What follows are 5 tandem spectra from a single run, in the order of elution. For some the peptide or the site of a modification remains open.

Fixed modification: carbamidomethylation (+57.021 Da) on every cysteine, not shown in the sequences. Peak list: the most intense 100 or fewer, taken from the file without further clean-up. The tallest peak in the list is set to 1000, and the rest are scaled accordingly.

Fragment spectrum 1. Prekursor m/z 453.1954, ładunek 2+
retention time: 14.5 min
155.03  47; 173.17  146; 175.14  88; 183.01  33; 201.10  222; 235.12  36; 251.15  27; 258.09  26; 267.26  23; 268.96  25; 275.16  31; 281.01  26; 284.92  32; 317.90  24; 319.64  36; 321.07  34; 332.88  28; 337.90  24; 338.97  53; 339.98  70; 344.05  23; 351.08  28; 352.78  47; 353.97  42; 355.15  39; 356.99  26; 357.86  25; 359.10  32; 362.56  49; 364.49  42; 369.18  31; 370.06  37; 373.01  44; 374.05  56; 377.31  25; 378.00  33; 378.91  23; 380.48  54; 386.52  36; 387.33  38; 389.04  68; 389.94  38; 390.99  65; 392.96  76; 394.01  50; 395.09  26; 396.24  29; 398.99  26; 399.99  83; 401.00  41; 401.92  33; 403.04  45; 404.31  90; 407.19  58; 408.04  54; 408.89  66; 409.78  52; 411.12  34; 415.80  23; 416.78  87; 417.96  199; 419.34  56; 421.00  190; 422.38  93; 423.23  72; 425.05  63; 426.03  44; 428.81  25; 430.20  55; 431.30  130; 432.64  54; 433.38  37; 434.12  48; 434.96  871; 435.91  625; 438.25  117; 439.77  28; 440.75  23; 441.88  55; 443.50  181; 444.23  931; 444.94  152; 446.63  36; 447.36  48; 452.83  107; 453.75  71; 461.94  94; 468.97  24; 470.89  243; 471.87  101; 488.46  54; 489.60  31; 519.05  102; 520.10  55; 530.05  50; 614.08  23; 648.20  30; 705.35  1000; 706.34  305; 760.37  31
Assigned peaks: a2 173.17; b2 201.10; y2 275.16; b4-H2O 369.18; y3 404.31; y7^2 417.96; precursor-H2O^2 444.23; y4 519.05; y6 705.35; y6 13C 706.34
Likeliest peptide: AEGEDEQK
Match confidence: very strong
Other possibilities: none found
Elemental formula: C35H56N10O18
Precursor mass error: -1.3 ppm
Backbone bonds with an ion: 5 of 7
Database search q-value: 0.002
Peptide ends: one end was not made by the enzyme
Order not shown by the fragments: G3-E4, Q7-K8

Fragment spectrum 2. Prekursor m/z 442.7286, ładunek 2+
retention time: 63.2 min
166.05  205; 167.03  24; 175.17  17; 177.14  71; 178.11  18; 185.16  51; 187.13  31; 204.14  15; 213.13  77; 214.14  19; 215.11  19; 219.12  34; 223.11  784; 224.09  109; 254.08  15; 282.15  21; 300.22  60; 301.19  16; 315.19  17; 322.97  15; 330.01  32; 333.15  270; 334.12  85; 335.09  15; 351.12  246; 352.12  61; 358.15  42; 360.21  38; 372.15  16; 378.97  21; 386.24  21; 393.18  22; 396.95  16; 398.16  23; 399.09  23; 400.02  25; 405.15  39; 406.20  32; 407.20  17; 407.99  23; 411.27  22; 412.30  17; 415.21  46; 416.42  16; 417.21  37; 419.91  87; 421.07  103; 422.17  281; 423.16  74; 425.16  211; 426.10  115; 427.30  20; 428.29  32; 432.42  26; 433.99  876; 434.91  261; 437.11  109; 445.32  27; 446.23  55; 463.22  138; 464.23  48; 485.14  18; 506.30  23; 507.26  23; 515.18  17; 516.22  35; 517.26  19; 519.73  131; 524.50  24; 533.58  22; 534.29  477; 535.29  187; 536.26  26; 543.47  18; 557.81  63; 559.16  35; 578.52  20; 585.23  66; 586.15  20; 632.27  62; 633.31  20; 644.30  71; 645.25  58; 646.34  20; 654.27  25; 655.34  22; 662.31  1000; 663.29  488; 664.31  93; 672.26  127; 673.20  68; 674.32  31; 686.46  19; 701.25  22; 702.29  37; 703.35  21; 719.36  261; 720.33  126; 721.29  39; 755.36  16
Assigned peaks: y1 166.05; a2 185.16; b2 213.13; y2 223.11; b3-H2O 282.15; b3 300.22; y3-H2O 333.15; y3 351.12; y3 13C 352.12; y4-NH3 405.15; y4 422.17; y4 13C 423.16; precursor-H2O^2 433.99; b4 463.22; b4 13C 464.23; b5-H2O 516.22; b5 534.29; b5 13C 535.29; y5 585.23; y5 13C 586.15; b6-H2O 644.30; y6-H2O 654.27; b6 662.31; b6 13C 663.29; y6 672.26; y6 13C 673.20; b7-NH3 702.29; b7-NH3 13C 703.35; b7 719.36; b7 13C 720.33
Likeliest peptide: IVSYAQGF
Match confidence: very strong
Other possibilities: none found
Elemental formula: C42H61N9O12
Precursor mass error: -1.5 ppm
Backbone bonds with an ion: 6 of 7
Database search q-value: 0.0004
Peptide ends: one end was not made by the enzyme
Order not shown by the fragments: I1-V2

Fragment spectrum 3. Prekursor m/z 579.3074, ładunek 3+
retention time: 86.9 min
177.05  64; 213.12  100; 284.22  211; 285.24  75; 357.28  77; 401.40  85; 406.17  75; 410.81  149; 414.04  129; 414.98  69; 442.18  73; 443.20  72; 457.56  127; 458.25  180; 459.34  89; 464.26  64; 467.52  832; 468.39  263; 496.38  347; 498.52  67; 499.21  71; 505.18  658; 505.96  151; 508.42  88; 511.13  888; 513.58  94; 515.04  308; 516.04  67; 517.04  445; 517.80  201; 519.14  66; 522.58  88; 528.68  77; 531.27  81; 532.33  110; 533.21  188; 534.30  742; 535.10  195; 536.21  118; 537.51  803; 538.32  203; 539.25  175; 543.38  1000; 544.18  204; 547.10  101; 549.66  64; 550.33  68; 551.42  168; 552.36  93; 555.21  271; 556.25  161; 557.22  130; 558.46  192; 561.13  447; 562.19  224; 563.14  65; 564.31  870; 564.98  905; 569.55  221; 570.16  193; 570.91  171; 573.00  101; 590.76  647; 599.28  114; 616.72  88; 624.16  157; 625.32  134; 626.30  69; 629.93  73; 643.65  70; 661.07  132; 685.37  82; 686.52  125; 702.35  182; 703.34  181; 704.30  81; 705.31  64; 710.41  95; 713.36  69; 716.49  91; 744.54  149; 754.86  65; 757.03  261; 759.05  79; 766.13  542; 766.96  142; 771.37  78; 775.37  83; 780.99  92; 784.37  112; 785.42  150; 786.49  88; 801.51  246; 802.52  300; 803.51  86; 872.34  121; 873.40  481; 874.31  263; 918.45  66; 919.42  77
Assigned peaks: b7^2 410.81; y8^2 or b8-H2O^2 458.25; b8^2 467.52; y4-H2O 499.21; b9^2 517.04; y9^2 522.58; b14^2 780.99; y7 802.52; y7 13C 803.51
Likeliest peptide: YADLNDQIVSVLTQR picked at isotope +1
Match confidence: moderate
Other possibilities: none found

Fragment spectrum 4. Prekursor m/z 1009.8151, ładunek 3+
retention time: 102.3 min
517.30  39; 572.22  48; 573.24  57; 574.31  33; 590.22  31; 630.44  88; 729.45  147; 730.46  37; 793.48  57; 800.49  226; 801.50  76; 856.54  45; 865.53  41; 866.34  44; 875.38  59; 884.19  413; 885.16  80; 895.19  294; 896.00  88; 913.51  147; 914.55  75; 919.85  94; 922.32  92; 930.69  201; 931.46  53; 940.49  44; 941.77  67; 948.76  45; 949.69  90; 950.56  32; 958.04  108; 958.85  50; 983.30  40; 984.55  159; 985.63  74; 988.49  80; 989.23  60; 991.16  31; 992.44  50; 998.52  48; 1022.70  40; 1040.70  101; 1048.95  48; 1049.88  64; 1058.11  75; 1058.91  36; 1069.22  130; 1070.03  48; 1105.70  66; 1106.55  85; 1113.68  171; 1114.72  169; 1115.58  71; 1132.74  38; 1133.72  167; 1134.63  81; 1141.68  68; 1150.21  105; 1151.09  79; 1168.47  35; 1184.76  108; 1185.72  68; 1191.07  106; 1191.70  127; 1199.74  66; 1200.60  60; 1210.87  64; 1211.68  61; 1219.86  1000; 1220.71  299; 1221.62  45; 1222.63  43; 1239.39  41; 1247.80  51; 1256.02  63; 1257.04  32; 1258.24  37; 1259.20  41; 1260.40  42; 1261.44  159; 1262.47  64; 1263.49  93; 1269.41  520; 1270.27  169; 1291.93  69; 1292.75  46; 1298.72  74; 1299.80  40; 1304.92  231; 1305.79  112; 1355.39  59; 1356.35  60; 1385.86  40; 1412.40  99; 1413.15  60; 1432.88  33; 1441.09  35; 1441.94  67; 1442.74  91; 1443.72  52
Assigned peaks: no ion series assigned
Likeliest peptide: unknown

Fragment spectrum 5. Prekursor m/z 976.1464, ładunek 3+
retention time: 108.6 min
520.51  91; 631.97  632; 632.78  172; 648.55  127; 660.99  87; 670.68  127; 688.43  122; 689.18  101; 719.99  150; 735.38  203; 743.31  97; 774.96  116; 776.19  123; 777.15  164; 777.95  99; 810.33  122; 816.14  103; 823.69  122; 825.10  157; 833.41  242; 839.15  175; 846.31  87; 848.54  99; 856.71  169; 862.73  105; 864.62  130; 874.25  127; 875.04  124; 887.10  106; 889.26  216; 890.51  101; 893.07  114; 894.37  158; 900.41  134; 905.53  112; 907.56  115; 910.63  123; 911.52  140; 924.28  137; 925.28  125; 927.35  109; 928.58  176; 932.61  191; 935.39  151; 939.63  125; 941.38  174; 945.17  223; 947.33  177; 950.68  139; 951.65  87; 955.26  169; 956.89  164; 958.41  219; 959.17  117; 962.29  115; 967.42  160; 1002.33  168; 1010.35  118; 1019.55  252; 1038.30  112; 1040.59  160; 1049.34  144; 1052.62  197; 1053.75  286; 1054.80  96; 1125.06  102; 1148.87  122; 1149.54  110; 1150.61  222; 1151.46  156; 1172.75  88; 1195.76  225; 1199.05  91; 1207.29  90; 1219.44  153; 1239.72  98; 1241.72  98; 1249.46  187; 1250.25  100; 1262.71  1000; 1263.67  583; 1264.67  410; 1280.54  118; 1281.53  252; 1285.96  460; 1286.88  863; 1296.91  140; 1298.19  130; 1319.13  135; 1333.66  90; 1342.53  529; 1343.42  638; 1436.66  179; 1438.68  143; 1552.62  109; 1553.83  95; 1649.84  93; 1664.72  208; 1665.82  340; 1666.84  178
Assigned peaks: y11^2 631.97; y6 735.38; y7 848.54; y17^2 945.17; y18^2 1002.33; y9 1052.62; y11 1262.71; y11 13C 1263.67; b11 1280.54; b23^2 1285.96; b24^2 1342.53; b13 1436.66; b15 1664.72
Likeliest peptide: NSVETM(+31.99)MVNLEGVDIPLGM(+15.99)ISQYLPK
Match confidence: weak
Other possibilities: NSVETMM(+31.99)VNLEGVDIPLGM(+15.99)ISQYLPK - very weak
The peaks do not settle the modification site.

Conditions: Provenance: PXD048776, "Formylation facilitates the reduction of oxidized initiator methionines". Sample origin: Escherichia coli. enzyme=trypsin. The fragmentation method was CID. Fragment m/z values are accurate only to about 0.5.